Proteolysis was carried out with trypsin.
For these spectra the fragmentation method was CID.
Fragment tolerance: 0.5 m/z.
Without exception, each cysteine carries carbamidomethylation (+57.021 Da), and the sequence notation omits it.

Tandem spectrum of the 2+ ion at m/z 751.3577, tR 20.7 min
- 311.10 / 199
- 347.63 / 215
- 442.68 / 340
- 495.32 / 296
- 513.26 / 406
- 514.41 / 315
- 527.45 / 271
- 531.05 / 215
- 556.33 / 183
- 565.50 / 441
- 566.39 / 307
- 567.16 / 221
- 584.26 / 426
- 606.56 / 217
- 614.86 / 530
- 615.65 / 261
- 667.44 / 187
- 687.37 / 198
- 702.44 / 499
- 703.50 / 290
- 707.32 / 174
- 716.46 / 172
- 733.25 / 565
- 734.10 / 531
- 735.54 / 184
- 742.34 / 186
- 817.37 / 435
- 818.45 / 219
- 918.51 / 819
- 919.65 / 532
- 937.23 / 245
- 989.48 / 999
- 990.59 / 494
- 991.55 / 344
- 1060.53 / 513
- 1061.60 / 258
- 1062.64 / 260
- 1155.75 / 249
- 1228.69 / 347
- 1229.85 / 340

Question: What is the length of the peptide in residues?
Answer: 15 residues in total.

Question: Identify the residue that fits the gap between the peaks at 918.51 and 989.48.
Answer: Observed 70.97, residue mass 71.04, matched to alanine (A).

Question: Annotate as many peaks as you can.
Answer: 495.32: b6-H2O or y9 2+ | 513.26: b6 | 531.05: y10 2+ | 556.33: a7 | 565.50: y5 | 584.26: b7 | 614.86: y12 2+ | 667.44: b8-H2O | 702.44: y6 | 703.50: y6 13C | 742.34: precursor-H2O 2+ | 817.37: y7 | 818.45: y7 13C | 918.51: y8 | 919.65: y8 13C | 989.48: y9 | 990.59: y9 13C | 1060.53: y10 | 1061.60: y10 13C | 1228.69: y12

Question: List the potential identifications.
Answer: SGEPAAATDHAFTAR (0.99)